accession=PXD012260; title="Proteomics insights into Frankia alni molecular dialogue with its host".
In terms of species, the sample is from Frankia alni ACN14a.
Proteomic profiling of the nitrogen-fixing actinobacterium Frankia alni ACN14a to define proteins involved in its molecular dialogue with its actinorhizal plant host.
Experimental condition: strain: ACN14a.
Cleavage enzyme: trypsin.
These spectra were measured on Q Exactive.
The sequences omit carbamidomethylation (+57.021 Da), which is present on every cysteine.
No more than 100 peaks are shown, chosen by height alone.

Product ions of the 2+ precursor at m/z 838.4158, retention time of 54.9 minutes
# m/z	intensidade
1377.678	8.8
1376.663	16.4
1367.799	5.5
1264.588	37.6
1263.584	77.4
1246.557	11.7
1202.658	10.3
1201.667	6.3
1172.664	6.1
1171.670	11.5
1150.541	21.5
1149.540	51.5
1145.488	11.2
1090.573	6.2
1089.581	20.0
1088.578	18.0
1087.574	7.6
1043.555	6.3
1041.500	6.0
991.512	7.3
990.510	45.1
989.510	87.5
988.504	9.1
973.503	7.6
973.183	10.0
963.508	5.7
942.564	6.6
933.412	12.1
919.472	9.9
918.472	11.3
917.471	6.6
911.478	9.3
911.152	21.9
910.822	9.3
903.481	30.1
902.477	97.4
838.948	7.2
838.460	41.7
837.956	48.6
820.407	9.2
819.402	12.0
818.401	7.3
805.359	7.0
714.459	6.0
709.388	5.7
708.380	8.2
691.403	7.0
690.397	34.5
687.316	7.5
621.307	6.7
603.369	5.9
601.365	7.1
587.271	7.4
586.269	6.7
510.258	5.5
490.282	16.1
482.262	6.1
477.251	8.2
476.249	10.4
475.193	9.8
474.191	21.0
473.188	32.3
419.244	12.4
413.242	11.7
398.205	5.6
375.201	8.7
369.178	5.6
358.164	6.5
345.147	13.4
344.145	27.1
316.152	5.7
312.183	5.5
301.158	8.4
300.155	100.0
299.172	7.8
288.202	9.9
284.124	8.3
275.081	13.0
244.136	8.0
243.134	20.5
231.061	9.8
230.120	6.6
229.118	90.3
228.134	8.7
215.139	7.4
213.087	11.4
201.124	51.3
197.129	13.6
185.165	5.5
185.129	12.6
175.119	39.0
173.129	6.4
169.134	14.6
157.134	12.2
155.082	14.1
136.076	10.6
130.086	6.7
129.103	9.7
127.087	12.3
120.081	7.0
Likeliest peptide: DLALNCSPDSLAMIR
How sure: strong, 90%
Alternatives: none in contention
PTMs: only the fixed ones | Elemental formula: C69H118N20O24S2 | Explained intensity: 57% | Bonds covered: 12 of 14 | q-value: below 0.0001 | Protein match: Acyl-CoA hydratase (FRAAL0884, Q0RSB3) | Position in protein: 205-219 | Protein's organism: Frankia alni | Precursor neutral mass: 1674.817 Da | Residues the ladder does not order: D1-L2, P8-D9
Interpreted peaks:
b3 300.155
y8 902.477
b2 229.118
y9 989.510
y11 1263.584
y10 1149.540
a2 201.124
y9 isotope 990.510
y1 175.119
y11 isotope 1264.588
y6 690.397
y8 isotope 903.481
y10 isotope 1150.541
y12 1376.663
y4 490.282
internal NC 275.081
internal LA 185.129
y3 419.244
internal LA-28 157.134
b4 413.242
y11-17 1246.557
internal PD 213.087
y2 288.202
y12 isotope 1377.678
internal LN 228.134
b3 isotope 301.158
internal ALN 299.172
b6 687.316
y9 2nd isotope 991.512
y6 isotope 691.403
b2 isotope 230.120
y5 603.369
internal DSL 316.152
b5-17 510.258